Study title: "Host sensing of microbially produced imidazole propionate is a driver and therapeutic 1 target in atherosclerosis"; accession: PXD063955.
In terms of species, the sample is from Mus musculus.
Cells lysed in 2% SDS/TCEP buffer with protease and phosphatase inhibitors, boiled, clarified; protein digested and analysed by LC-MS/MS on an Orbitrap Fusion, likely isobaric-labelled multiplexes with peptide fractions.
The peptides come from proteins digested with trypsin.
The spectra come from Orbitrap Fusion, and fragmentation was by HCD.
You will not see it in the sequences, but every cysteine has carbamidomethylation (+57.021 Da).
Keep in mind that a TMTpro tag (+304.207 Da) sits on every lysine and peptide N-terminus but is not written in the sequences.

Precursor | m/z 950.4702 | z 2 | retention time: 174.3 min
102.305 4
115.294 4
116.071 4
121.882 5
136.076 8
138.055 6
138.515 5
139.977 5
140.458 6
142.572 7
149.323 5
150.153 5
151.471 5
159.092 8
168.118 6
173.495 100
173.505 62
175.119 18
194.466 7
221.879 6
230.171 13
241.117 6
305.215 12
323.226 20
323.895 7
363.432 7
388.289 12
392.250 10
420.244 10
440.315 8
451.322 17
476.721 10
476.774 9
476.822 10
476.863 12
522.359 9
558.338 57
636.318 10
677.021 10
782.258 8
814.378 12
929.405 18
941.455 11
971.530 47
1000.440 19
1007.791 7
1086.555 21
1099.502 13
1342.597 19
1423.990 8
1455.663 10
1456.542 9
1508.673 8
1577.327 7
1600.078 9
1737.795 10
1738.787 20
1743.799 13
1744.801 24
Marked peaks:
y1: 175.119
y5: 558.338
y9: 971.530
y10: 1086.555
y13: 1508.673
b1: 392.250
b4: 814.378
b5: 929.405
b6: 1000.440
b7: 1099.502
b9: 1342.597
b10: 1455.663
parent-H2O++: 941.455
cleaved tag: 305.215
Top candidate: SCFDDAVQDIAQAR
Assignment confidence: 0.90
PTMs: only the fixed ones
Monoisotopic mass: 1898.9117 Da
Explained intensity: 34%
Backbone bonds with an ion: 8 of 13
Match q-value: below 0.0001
Protein: Kelch domain-containing protein 4 (Klhdc4, Q921I2)
Position in protein: 570-583
Species: Mus musculus